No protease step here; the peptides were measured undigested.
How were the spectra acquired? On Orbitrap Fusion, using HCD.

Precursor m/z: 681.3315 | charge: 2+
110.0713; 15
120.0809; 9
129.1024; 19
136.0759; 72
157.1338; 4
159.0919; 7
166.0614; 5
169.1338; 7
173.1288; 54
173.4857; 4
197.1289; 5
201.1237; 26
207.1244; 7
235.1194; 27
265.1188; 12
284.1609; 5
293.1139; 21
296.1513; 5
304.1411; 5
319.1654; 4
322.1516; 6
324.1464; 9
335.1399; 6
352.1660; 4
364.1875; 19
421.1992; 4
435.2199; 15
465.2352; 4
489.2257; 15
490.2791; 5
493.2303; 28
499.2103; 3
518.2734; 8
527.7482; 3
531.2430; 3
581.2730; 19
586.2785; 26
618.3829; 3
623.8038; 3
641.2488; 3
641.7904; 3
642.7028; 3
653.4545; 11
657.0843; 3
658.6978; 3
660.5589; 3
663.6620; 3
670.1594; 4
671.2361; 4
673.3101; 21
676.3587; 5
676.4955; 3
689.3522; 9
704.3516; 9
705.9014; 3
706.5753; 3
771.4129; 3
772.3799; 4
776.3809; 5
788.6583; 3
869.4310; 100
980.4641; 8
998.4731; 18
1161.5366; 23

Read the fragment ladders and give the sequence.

The precursor, m/z 681.3315 with charge state 2+, has neutral mass 1360.648 Da.

Start at 19.018 (water plus a proton) and follow the y series from the C-terminus:
y2 352.1660: +333.1482 = a gap that fits F + W (order open)
y3 489.2257: +137.0597 = H
y4 586.2785: +97.0528 = P
y5 673.3101: +87.0316 = S
y6 772.3799: +99.0698 = V
y7 869.4310: +97.0511 = P
y8 998.4731: +129.0421 = E
y9 1161.5366: +163.0635 = Y
MH+ exceeds the last y ion by 200.12, corresponding to a gap that fits L/I + S, or T + V (order open)

In the b series, reading runs from the N-terminus and begins at a proton (1.007):
b2 201.1237: +200.1164 = a gap that fits L/I + S, or T + V (order open)
b3 364.1875: +163.0638 = Y
b4 493.2303: +129.0428 = E
b6 689.3522: +196.1219 = a gap that fits P + V (order open)
b7 776.3809: +87.0287 = S

Result: [200.1164]YEPVSPH[333.1482], incomplete where a mass is shown.

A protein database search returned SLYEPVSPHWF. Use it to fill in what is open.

SL weighs 200.116, for the gap of 200.1164.
WF weighs 333.148, for the gap of 333.1482.
Peptide mass: 1360.645 Da (calculated).

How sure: confident
Marked peaks: 110.07: imm H; 120.08: imm F; 136.08: imm Y; 159.09: imm W; 169.13: int PV-28; 173.13: a2; 197.13: int PV; 201.12: b2; 207.12: int PH-28; 235.12: int PH; 265.12: int YE-28; 284.16: int PVS; 293.11: int YE; 296.15: int HW-28; 304.14: int SPH-18; 322.15: int SPH; 324.15: int HW; 352.17: y2; 364.19: b3; 421.20: int PHW; 435.22: y7^2; 465.24: a4; 489.23: y3; 493.23: b4; 518.27: int PVSPH; 581.27: y9^2; 586.28: y4; 673.31: y5; 689.35: b6; 704.35: int PVSPHW; 772.38: y6; 776.38: b7; 869.43: y7; 980.46: y8-18; 998.47: y8; 1161.54: y9